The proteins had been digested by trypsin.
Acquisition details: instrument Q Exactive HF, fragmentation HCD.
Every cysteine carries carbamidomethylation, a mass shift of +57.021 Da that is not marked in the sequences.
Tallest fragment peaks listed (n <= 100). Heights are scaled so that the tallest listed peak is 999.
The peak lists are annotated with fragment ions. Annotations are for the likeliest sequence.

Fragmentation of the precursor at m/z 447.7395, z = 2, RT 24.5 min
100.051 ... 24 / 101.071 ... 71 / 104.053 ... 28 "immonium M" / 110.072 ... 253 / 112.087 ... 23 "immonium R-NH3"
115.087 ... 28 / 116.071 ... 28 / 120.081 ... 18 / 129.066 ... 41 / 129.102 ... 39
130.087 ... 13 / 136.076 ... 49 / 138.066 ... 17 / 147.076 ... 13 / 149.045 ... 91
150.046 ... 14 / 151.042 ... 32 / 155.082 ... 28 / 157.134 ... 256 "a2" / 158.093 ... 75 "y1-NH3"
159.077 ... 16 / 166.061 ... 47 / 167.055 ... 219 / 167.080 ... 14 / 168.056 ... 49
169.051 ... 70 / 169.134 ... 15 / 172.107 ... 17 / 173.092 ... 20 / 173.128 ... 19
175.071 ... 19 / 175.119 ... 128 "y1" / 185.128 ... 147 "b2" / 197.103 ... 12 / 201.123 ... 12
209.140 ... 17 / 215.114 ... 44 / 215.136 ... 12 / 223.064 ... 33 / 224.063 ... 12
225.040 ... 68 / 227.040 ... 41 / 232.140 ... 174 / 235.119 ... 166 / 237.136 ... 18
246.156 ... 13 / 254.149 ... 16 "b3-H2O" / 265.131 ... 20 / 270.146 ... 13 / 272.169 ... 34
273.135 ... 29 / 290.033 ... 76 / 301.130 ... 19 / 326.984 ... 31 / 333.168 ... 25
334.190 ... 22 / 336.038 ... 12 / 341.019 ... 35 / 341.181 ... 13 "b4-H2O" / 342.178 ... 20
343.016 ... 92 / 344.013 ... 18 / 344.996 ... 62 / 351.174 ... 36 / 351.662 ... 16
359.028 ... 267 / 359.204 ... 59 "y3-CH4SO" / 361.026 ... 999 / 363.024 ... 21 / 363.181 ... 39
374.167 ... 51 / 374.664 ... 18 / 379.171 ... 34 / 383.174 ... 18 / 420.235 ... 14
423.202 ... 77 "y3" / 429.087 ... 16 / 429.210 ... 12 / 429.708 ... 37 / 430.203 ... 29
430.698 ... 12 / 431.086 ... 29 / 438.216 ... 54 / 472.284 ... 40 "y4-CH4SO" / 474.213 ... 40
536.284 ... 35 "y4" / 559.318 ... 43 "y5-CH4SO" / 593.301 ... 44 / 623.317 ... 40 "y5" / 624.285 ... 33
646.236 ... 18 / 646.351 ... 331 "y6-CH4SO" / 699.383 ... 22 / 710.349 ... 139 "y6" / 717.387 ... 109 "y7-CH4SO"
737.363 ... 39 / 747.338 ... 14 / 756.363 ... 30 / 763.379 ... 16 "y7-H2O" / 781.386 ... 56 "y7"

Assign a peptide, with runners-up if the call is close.
LASSITM[+15.9949]R (near certain, 99%)

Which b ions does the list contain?
b2.

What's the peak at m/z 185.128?
The signal at m/z 185.128 is annotated b2: the first 2 residues (LA), charge 1+.

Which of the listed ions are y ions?
y1, y3, y4, y5, y6 and y7.